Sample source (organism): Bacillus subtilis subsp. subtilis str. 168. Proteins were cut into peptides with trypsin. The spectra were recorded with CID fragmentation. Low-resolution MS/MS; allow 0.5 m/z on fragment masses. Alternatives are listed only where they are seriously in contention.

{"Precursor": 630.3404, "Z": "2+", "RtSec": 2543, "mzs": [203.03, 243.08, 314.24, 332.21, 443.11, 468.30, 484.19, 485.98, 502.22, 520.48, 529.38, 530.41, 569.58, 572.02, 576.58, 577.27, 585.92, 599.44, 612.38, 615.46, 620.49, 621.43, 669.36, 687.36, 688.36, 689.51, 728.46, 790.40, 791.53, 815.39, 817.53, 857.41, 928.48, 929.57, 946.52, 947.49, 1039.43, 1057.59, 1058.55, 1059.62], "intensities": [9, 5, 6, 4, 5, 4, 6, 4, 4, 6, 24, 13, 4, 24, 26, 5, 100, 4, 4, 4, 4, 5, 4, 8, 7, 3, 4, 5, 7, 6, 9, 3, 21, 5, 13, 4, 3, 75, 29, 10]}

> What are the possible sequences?
  SLLEEDKIELA 99%

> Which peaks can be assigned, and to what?
203.03: y2
314.24: b3
332.21: y3
443.11: b4
529.38: b9 2+
585.92: b10 2+
621.43: precursor-H2O 2+
669.36: b6-H2O
687.36: b6
815.39: b7
817.53: y7
928.48: b8
929.57: b8 13C
946.52: y8
947.49: y8 13C
1057.59: b9
1058.55: b9 13C

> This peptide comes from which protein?
Phosphoglycerate kinase (pgk, P40924), residues 236 to 246.

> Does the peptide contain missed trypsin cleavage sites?
Total missed: 1 (after K7).

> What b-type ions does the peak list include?
b3, b4, b6, b7, b8, b9 and b10.

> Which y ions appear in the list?
y2, y3, y7 and y8.